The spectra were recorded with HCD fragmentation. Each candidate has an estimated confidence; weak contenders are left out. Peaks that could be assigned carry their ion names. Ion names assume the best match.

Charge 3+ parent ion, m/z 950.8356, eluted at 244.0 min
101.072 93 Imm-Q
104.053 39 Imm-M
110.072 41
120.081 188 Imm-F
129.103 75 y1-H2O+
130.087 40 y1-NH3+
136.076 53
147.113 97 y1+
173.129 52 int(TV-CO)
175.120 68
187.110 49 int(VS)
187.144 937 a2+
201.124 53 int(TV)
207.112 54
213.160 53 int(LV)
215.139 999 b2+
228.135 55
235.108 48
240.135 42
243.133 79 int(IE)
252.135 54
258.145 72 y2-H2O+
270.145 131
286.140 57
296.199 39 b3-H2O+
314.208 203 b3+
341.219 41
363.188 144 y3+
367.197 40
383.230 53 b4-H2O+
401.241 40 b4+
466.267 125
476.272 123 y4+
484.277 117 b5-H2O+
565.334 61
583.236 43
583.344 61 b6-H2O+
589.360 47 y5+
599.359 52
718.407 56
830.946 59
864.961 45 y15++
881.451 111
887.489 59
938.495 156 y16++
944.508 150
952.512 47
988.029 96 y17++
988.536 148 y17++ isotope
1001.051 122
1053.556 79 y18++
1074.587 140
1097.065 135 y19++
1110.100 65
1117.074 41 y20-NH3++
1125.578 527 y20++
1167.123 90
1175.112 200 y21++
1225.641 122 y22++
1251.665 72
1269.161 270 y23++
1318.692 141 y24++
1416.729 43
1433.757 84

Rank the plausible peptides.
TLVSTVGSMVFNEGEAQRLIEILSEK
Confidence in the match: near certain
Other candidates: none in contention

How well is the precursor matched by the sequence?
Theoretical m/z 950.8354; mass error +0.2 ppm.